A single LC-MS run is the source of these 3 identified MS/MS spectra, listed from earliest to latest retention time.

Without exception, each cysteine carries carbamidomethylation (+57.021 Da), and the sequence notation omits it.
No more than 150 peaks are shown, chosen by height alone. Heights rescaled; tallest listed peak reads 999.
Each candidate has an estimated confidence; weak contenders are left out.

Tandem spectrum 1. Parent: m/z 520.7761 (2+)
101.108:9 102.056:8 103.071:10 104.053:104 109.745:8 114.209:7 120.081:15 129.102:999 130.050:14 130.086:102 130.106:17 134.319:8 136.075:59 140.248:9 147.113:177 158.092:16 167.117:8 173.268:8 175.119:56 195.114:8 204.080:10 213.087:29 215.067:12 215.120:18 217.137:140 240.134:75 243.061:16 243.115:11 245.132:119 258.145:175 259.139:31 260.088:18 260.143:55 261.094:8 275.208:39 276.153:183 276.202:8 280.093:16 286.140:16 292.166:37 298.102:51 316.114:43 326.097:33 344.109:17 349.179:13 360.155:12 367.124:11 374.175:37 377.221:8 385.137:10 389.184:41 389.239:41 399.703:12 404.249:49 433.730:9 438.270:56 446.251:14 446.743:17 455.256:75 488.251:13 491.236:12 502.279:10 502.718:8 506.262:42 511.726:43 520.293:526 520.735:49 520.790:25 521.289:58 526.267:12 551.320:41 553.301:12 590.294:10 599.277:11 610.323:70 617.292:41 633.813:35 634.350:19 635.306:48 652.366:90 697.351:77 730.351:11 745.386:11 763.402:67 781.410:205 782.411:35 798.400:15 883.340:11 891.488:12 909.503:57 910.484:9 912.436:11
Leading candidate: MKETFKEK 99%
Chemical formula: C46H77N11O14S
Theoretical neutral mass: 1039.5372 Da
Precursor error: +0.4 ppm
Assignments: K immonium 101.108; E immonium 102.056; M immonium 104.053; F immonium 120.081; y1-18 129.102; y1-17 130.086; y1-18 iso1 130.106; y1 147.113; b2-17 243.115; y2-18 258.145; b2 260.143; y2 276.153; internal TFK 377.221; b3 389.184; y3 404.249; y7-18(2+) 446.251; y7-17(2+) 446.743; y7(2+) 455.256; internal KETF 506.262; y4 551.320; y5-18 634.350; y5 652.366; y6-18 763.402; y6 781.410; y6 iso1 782.411; y7-18 891.488; y7 909.503

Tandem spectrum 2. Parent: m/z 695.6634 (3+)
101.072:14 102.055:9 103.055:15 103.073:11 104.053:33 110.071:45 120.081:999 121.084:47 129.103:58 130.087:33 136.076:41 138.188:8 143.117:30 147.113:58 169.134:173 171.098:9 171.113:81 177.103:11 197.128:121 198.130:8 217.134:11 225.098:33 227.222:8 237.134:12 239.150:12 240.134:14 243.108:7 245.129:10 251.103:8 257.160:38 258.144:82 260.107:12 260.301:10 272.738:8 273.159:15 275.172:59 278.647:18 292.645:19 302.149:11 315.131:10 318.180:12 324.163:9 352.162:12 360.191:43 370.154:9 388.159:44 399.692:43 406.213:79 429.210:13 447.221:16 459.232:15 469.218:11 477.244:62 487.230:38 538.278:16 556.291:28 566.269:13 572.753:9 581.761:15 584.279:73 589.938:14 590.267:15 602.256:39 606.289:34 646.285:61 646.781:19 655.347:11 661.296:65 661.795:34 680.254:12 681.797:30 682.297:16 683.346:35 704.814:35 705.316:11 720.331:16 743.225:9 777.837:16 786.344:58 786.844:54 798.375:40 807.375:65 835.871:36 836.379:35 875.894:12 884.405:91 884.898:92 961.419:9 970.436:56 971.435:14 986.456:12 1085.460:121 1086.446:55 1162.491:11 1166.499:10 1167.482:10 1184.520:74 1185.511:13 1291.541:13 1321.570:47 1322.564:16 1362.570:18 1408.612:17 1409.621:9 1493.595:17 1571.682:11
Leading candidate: LGFPVYSHVDYSNEAMQK 99%
Chemical formula: C94H137N23O29S
Theoretical neutral mass: 2083.9673 Da
Precursor error: +0.5 ppm
Assignments: Q immonium 101.072; E immonium 102.055; M immonium 104.053; H immonium 110.071; F immonium 120.081; F immonium iso1 121.084; y1-18 129.103; y1-17 130.087; Y immonium 136.076; a2 143.117; y1 147.113; internal PV-28 169.134; b2 171.113; internal PV 197.128; internal PV iso1 198.130; internal FP-28 217.134; internal SH 225.098; internal HV 237.134; internal FP 245.129; internal YS 251.103; y2-18 257.160; y2-17 258.144; internal MQ 260.107; y2 275.172; internal GFP 302.149; internal NEA 315.131; b3 318.180; y6-17(2+) 352.162; internal PVY 360.191; internal YSH 388.159; y3 406.213; internal PVYS 447.221; y4 477.244; internal VYSH 487.230; internal PVYSH 584.279; y15(3+) 589.938; y15(3+) iso1 590.267; y5 606.289; y11(2+) 661.296; y11(2+) iso1 661.795; y12(2+) 704.814; y12(2+) iso1 705.316; y6 720.331; y13-17(2+) 777.837; y13(2+) 786.344; y13(2+) iso1 786.844; y7 807.375; y14(2+) 835.871; y14(2+) iso1 836.379; y15-17(2+) 875.894; y15(2+) 884.405; b17-17(2+) 961.419; y8 970.436; y8 iso1 971.435; y17(2+) 986.456; y9 1085.460; y10-18 1166.499; y10-17 1167.482; y10 1184.520; y11 1321.570; y11 iso1 1322.564; y12 1408.612; y12 iso1 1409.621; y13 1571.682

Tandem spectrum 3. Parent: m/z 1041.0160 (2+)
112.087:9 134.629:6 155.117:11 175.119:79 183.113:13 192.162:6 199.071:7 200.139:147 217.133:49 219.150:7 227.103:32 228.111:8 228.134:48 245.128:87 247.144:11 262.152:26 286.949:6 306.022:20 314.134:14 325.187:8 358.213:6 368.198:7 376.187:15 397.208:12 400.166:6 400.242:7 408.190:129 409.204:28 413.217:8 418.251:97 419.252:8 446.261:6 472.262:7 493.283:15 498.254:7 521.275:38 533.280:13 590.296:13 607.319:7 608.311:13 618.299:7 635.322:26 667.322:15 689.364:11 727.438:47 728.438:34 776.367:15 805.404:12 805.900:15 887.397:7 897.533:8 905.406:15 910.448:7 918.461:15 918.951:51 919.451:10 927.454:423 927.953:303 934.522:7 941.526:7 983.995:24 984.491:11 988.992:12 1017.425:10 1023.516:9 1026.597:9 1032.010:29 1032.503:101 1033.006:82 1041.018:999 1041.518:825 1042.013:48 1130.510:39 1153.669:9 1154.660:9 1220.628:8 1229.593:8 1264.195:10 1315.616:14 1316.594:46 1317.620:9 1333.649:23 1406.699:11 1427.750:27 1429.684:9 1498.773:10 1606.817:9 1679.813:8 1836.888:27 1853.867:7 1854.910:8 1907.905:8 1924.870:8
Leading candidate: NIPFYISVLEENEDSRR 99%
Chemical formula: C91H141N25O31
Theoretical neutral mass: 2080.0225 Da
Precursor error: -2.4 ppm
Assignments: R-17 immonium 112.087; y1 175.119; a2 200.139; internal PF-28 217.133; b2 228.134; internal PF 245.128; b3 325.187; internal IPF 358.213; y3-18 400.242; internal PFY 408.190; y3 418.251; y3 iso1 419.252; b4 472.262; internal IPFY 521.275; y4 533.280; internal PFYIS 608.311; b5-17 618.299; b5 635.322; y11(2+) 667.322; y6 776.367; y13(2+) 805.404; y13(2+) iso1 805.900; y7-18 887.397; y7 905.406; y15-18(2+) 918.461; y15-17(2+) 918.951; y15-17(2+) iso1 919.451; y15(2+) 927.454; y15(2+) iso1 927.953; y16(2+) 983.995; y16(2+) iso1 984.491; y8-17 1017.425; p-18(2+) 1032.010; p-17(2+) 1032.503; p-17(2+) iso1 1033.006; p(2+) 1041.018; p(2+) iso1 1041.518; p(2+) iso2 1042.013; y9-17 1130.510; y10-17 1229.593; y11-18 1315.616; y11-17 1316.594; y11 1333.649; y12-17 1429.684; y15-17 1836.888

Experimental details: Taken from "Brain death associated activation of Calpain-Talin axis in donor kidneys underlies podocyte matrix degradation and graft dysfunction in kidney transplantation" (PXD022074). Organism(s): Homo sapiens. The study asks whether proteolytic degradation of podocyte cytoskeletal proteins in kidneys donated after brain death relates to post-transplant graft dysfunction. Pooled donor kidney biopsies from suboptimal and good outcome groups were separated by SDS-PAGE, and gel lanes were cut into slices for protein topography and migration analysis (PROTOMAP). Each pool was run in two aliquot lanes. Proteolysis: trypsin. Instrument for these spectra: Q Exactive HF.